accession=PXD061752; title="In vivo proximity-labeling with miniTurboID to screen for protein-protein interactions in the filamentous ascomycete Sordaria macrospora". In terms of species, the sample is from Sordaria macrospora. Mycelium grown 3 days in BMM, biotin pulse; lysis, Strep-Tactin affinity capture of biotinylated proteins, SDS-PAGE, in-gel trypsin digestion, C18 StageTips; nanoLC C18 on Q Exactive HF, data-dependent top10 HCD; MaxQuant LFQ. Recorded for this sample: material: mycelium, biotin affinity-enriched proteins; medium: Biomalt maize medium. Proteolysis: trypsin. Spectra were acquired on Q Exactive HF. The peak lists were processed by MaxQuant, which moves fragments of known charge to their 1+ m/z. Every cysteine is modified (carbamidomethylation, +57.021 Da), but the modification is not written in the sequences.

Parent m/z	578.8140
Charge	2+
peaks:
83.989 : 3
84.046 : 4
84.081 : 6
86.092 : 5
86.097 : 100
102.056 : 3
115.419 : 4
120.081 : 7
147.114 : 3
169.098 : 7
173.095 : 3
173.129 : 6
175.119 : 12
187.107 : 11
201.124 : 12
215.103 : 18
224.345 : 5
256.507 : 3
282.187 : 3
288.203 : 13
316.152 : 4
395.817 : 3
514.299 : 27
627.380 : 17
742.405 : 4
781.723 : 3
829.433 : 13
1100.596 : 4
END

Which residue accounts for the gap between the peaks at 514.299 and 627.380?
The gap amounts to 113.081; the matching residue is leucine or isoleucine (L/I) at residue mass 113.084.

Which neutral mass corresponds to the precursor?
1155.613 Da, the result of (m/z minus 1.00728) times 2.

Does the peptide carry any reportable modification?
No, none to report.

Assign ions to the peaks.
immonium E-18 = 84.046; immonium L/I = 86.097; immonium E = 102.056; LS-28 internal = 173.129; y1 = 175.119; a2 = 187.107; LS internal = 201.124; b2 = 215.103; y2 = 288.203; DLS internal = 316.152; y4 = 514.299; y5 = 627.380; y6 = 742.405

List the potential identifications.
1. VDLSDIPEIR (0.99)

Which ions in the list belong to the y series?
y1, y2, y4, y5 and y6.

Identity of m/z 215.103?
It is b2 at m/z 215.103: the first 2 residues (VD), charge 1+.

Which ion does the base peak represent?
At m/z 86.097: immonium L/I, corresponding to the immonium ion of leucine or isoleucine.

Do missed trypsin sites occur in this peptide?
None were missed.